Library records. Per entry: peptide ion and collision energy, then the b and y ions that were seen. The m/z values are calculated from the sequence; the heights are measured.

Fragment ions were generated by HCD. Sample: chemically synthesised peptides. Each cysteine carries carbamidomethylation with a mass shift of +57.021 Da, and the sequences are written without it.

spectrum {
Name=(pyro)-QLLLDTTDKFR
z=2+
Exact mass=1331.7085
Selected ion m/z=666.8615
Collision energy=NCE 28
| MZ | intensity | Annotation |
| :-: | :-: | :-: |
| 175.119 | 4 | y1 |
| 322.187 | 4 | y2 |
| 338.207 | 19 | b3 |
| 384.206 | 7 | y6++ |
| 441.719 | 8 | y7++ |
| 450.282 | 9 | y3 |
| 451.292 | 6 | b4 |
| 498.261 | 17 | y8++ |
| 554.803 | 9 | y9++ |
| 565.309 | 3 | y4 |
| 566.318 | 3 | b5 |
| 666.357 | 7 | y5 |
| 667.366 | 100 | b6 |
| 767.405 | 11 | y6 |
| 768.414 | 3 | b7 |
| 882.432 | 17 | y7 |
| 883.441 | 5 | b8 |
| 995.516 | 6 | y8 |
}

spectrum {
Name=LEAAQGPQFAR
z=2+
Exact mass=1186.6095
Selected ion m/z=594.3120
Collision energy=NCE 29
| MZ | intensity | Annotation |
| :-: | :-: | :-: |
| 175.119 | 6 | y1 |
| 243.134 | 64 | b2 |
| 246.156 | 7 | y2 |
| 314.171 | 37 | b3 |
| 385.208 | 9 | b4 |
| 393.224 | 12 | y3 |
| 402.212 | 9 | y7++ |
| 437.730 | 3 | y8++ |
| 473.249 | 3 | y9++ |
| 513.267 | 4 | b5 |
| 521.283 | 1 | y4 |
| 570.288 | 2 | b6 |
| 618.336 | 28 | y5 |
| 675.357 | 100 | y6 |
| 803.416 | 54 | y7 |
| 874.453 | 39 | y8 |
| 945.490 | 77 | y9 |
| 1074.533 | 9 | y10 |
}

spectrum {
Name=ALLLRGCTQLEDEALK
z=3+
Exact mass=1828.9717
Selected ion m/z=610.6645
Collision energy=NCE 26
| MZ | intensity | Annotation |
| :-: | :-: | :-: |
| 147.113 | 3 | y1 |
| 185.128 | 18 | b2 |
| 260.197 | 3 | y2 |
| 298.213 | 5 | b3 |
| 331.234 | 2 | y3 |
| 409.219 | 2 | y7++ |
| 443.252 | 2 | b8++ |
| 460.277 | 3 | y4 |
| 507.282 | 4 | b9++ |
| 567.398 | 2 | b5 |
| 575.304 | 7 | y5 |
| 704.346 | 20 | y6 |
| 710.348 | 7 | y12++ |
| 766.891 | 34 | y13++ |
| 784.450 | 3 | b7 |
| 817.430 | 26 | y7 |
| 823.433 | 100 | y14++ |
| 879.975 | 4 | y15++ |
| 885.497 | 5 | b8 |
| 945.489 | 3 | y8 |
| 1013.556 | 7 | b9 |
| 1046.536 | 2 | y9 |
}

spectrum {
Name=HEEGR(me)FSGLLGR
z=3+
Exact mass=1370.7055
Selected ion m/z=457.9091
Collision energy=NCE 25
| MZ | intensity | Annotation |
| :-: | :-: | :-: |
| 175.119 | 2 | y1 |
| 267.109 | 12 | b2 |
| 396.151 | 2 | b3 |
| 488.788 | 15 | y9++ |
| 514.251 | 3 | b9++ |
| 515.330 | 2 | y5 |
| 553.309 | 56 | y10++ |
| 570.793 | 2 | b10++ |
| 599.304 | 2 | b11++ |
| 617.831 | 100 | y11++ |
| 749.430 | 1 | y7 |
}

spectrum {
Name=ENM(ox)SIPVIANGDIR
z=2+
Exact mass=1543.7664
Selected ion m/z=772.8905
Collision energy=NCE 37
| MZ | intensity | Annotation |
| :-: | :-: | :-: |
| 175.119 | 9 | y1 |
| 244.093 | 6 | b2 |
| 288.203 | 53 | y2 |
| 391.128 | 8 | b3 |
| 460.251 | 2 | y4 |
| 478.160 | 3 | b4 |
| 574.294 | 3 | y5 |
| 645.331 | 7 | y6 |
| 758.416 | 8 | y7 |
| 857.484 | 3 | y8 |
| 954.537 | 100 | y9 |
| 1067.621 | 3 | y10 |
| 1154.653 | 4 | y11 |
}